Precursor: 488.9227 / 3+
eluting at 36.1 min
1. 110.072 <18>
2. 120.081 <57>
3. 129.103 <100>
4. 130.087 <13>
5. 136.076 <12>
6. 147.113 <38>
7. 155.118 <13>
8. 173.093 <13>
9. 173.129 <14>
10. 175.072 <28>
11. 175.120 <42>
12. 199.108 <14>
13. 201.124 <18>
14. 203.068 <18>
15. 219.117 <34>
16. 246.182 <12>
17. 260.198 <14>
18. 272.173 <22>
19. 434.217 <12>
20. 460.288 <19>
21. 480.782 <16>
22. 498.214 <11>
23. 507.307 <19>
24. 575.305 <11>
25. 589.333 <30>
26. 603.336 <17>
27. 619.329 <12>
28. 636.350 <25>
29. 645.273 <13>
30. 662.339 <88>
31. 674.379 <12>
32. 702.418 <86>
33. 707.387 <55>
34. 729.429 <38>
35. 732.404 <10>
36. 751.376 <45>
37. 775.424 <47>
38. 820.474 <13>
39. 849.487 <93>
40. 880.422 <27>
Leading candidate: M[+15.9949]VNHFIAEFK[+57.0215]R
Estimated confidence: 70%
Neutral mass: 1463.746 Da
Fragment ions: immonium F at 120.081, y5 at 707.387, y1 at 175.120, a2 at 219.117, y4 at 636.350, y3 at 507.307, immonium H at 110.072, y6 at 820.474, b4-64 at 434.217, y4-17 at 619.329, b4 at 498.214

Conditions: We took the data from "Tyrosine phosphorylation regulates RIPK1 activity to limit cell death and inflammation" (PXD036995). Sample organism: Homo sapiens. Sample details: strain: HEK293T; material: cells; genotype: overexpression of Flag-tagged human RIPK1; treatment: anti-Flag pull-down of Flag-RIPK1; extract: anti-Flag immunoprecipitate, in-gel tryptic digest. The protein sample was treated with trypsin for digestion. Fragmentation: HCD; instrument: Orbitrap Fusion.